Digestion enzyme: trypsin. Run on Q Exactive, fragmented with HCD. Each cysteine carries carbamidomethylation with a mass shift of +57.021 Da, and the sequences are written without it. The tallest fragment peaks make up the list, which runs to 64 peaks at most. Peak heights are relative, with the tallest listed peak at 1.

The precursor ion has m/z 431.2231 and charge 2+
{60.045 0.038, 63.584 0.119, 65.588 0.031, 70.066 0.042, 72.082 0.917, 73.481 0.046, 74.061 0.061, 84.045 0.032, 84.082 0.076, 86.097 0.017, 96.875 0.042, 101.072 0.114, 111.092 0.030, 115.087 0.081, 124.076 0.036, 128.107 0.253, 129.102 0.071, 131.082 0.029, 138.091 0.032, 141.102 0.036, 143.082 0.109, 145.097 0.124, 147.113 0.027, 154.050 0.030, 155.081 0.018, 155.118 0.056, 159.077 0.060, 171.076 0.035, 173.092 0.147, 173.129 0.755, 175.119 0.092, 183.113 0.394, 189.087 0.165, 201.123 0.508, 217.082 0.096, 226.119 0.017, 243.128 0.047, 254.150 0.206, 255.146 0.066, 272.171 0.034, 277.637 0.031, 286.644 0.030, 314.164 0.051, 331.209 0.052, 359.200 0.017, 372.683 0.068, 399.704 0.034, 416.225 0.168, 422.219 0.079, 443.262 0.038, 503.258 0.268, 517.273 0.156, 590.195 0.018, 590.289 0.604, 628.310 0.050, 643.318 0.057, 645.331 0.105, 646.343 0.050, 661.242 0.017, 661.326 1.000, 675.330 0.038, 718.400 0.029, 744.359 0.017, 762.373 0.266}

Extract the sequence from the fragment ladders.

The neutral mass of the precursor (m/z 431.2231, 2+) is 860.432 Da.

Reading the y ions from the C-terminus, with water plus a proton (19.018) as the start:
y1 175.119: +156.101 = R
y2 272.171: +97.052 = P
y3 359.200: +87.029 = S
y4 416.225: +57.025 = G
y5 503.258: +87.033 = S
y7 661.326: +158.068 = possibly A + S, or G + T
y8 762.373: +101.047 = T
Last y ion to MH+: 99.07 = V

From these steps alone: VT<158.068>SGSPR.

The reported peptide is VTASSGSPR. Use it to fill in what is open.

158.068 = AS (calculated 158.069)
Peptide mass: 860.435 Da (calculated).

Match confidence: 99%
Assigned peaks: 60.045 -> imm(S), 70.066 -> imm(P), 72.082 -> imm(V), 74.061 -> imm(T), 131.082 -> int. AS-CO, 145.097 -> int. TA-CO, 155.081 -> int. TA-H2O, 159.077 -> int. AS, 173.092 -> int. TA, 173.129 -> a2, 175.119 -> y1, 183.113 -> b2-H2O, 201.123 -> b2, 243.128 -> y5-H2O 2+, 254.150 -> b3-H2O, 255.146 -> y2-NH3, 272.171 -> y2, 286.644 -> y6-H2O 2+, 359.200 -> y3, 372.683 -> y8-H2O 2+, 416.225 -> y4, 422.219 -> prec-H2O 2+, 503.258 -> y5, 643.318 -> y7-H2O, 661.326 -> y7, 744.359 -> y8-H2O, 762.373 -> y8